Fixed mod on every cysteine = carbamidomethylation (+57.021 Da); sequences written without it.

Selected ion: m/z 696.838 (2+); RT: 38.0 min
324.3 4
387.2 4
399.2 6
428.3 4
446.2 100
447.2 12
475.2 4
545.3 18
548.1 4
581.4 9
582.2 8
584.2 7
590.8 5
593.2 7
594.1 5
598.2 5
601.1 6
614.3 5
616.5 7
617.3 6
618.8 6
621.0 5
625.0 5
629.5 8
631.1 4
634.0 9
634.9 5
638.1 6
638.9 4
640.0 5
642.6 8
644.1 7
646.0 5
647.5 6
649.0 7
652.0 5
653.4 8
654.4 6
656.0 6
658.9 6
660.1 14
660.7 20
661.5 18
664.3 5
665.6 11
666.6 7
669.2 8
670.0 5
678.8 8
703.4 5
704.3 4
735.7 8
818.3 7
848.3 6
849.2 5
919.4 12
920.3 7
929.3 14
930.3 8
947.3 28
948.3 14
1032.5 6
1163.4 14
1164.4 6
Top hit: TQMLTDSAVPSSR
P(correct): 99%
Modified residues: none
Formula: C56H97N17O22S
Explained intensity: 44%
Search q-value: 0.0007
Species: Pseudomonas putida
Neutral mass: 1391.661 Da
Residues whose order the peaks leave open: T1-Q2, S7-A8, P10-R13
Peak labels: 446.2 [y4], 947.3 [b9], 545.3 [y5], 948.3 [b9 13C], 1163.4 [y11], 929.3 [b9-H2O], 447.2 [y4 13C], 919.4 [y9], 930.3 [b9-H2O 13C], 920.3 [y9 13C], 818.3 [y8], 1032.5 [y10], 1164.4 [y11 13C], 848.3 [b8], 703.4 [y7], 598.2 [y6-H2O]

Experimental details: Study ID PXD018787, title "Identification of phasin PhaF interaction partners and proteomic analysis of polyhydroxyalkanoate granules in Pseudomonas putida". The sample originates from Pseudomonas putida KT2440. Experimental condition: strain: KT2440; material: PHA granules; medium: M63 nitrogen-limited minimal medium with 15 mM sodium octanoate; time: 24 hours; extract: glycerol gradient granule isolation. Proteins were subjected to digestion with trypsin. Instrument: LTQ Orbitrap Velos (fragmentation by CID). MS2 resolution: low (0.5 m/z tolerance).